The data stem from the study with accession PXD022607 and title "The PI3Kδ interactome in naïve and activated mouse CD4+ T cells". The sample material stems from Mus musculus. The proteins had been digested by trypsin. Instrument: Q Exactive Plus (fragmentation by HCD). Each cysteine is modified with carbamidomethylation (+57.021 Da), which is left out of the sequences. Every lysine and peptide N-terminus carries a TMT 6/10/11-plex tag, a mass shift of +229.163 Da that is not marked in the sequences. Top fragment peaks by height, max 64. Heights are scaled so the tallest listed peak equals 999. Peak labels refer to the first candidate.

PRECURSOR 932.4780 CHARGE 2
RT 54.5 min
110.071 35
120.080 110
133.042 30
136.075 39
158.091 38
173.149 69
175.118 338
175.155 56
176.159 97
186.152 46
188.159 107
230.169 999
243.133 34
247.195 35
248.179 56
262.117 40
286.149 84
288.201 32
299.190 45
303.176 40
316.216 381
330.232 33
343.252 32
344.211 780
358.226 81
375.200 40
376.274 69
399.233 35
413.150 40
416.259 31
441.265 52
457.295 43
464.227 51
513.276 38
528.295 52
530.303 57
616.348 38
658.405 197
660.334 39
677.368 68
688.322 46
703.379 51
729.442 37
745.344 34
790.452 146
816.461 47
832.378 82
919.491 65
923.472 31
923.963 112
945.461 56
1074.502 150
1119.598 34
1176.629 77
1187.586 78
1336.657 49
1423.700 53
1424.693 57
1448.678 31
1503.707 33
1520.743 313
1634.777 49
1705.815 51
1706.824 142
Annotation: y1 +R = 175.118, y2 +Q = 303.176, y3 +L = 416.259, y4 +N = 530.303, y5 +F = 677.368, y6 +L = 790.452, y7 +E = 919.491, y9 +SL = 1119.598, y10 +G = 1176.629, y11 +C = 1336.657, y12 +S = 1423.700, y13 +P = 1520.743, b1 +N = 344.211, b2 +P = 441.265, b3 +S = 528.295, b4 +C = 688.322, b5 +G = 745.344, b6 +S = 832.378, b7 +L = 945.461, b8 +E = 1074.502, b9 +L = 1187.586, y1-NH3 = 158.091, y2-NH3 = 286.149, y3-NH3 = 399.233, y4-NH3 = 513.276, y13-NH3 = 1503.707, a1 = 316.216, a4 = 660.334, parent-H2O++ = 923.472, parent-NH3++ = 923.963, internal LE = 243.133, internal FN = 262.117, internal LFN = 375.200, imm. F = 120.080, imm. C(cam) = 133.042, whole tag = 230.169, y12 isotope = 1424.693
Peptide matches: {"NPSCGSLELFNLQR": "99%"}
Mods: only the fixed ones
Molecular formula: C77[13C]4H131N22[15N]O25S
Explained intensity: 74%
Protein match: Rho GTPase-activating protein 15 (Arhgap15, Q811M1)
Location: 202-215
Stretches of unproven order: none